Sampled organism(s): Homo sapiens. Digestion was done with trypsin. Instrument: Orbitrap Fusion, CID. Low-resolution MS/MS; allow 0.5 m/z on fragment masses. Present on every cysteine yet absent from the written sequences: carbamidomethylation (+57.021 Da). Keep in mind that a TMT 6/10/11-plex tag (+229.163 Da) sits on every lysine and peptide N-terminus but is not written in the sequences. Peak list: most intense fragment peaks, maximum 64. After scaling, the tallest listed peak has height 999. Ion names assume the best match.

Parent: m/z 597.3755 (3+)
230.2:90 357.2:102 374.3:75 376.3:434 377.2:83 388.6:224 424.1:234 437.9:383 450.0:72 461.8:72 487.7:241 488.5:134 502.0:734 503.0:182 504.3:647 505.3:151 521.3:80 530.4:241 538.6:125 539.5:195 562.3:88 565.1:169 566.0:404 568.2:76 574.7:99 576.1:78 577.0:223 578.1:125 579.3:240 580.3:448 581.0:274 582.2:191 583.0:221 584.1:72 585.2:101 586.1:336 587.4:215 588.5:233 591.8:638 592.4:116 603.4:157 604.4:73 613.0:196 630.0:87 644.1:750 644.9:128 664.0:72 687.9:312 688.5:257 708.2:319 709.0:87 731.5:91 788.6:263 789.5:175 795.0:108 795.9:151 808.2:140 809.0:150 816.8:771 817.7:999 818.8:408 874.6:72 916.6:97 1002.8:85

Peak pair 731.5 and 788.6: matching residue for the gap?
The gap is 57.1, which matches glycine (G), residue mass 57.0.

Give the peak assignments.
y1 376.3, y2 504.3, y3 603.4, y4 731.5, y5 788.6, y6 916.6, b1 587.4, b2 688.5, b3^2+ 388.6, b4 874.6, b4^2+ 437.9, b5 1002.8, b5^2+ 502.0, b6^2+ 530.4, b8^2+ 644.1, b9^2+ 708.2, y6-H2O^2+ 450.0, p-H2O^3+ 591.8, y1 M+1 377.2, y2 M+1 505.3, y3 M+1 604.4

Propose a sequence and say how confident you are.
KTSVQGQVQK
Probability correct: 99%
Next best: -